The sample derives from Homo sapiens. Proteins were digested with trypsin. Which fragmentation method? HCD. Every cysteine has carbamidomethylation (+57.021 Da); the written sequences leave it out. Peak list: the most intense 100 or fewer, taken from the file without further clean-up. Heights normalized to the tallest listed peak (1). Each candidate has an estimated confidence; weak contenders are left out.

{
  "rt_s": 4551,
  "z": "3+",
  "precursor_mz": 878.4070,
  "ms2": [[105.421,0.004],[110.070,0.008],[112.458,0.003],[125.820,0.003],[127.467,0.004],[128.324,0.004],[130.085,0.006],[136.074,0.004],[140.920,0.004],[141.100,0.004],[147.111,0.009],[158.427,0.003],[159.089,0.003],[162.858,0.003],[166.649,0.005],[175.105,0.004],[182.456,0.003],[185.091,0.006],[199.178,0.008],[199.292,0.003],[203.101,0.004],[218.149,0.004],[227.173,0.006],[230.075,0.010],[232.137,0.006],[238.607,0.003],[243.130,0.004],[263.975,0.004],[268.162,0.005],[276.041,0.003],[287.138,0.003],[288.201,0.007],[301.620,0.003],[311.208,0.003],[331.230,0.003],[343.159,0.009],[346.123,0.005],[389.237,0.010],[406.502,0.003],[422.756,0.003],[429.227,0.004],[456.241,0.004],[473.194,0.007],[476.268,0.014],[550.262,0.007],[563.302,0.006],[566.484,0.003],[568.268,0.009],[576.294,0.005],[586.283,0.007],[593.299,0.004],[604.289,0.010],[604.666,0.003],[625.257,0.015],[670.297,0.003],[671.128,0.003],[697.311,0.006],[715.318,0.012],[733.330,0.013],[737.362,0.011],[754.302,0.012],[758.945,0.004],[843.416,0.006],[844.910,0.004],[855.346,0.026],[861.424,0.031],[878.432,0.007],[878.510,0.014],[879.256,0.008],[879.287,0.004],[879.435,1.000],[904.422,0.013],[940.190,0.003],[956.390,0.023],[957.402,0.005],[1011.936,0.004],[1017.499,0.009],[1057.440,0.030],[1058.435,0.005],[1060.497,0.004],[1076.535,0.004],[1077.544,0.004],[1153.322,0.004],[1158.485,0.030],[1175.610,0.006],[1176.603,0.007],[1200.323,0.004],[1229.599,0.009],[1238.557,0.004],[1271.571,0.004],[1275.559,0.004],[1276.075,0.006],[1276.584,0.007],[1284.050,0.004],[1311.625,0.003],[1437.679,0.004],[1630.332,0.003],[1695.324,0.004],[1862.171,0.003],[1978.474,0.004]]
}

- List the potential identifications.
  #1 [+43.0058]-EGLLHSSHISEELTTTTEMMMGR (99%)

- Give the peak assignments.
  y2 232.137, y5 625.257, y6 754.302, y7 855.346, y8 956.390, y9 1057.440, y10 1158.485, y11 1271.571, b2 230.075, b3 343.159, b4 456.241, b5 593.299, b8 904.422, b9 1017.499, y18-H2O(2+) 1011.936, internal SEE 346.123, immonium H 110.070, y8 13C 957.402, y9 13C 1058.435

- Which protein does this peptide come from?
  Beta-parvin (PARVB, Q9HBI1), residues 214 to 236.

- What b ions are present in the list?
  b2, b3, b4, b5, b8 and b9.

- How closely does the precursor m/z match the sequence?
  Theoretical m/z 878.4050; mass error +2.3 ppm.

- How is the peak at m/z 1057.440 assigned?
  m/z 1057.440 represents y9, namely the last 9 residues (TTTEMMMGR), charge 1+.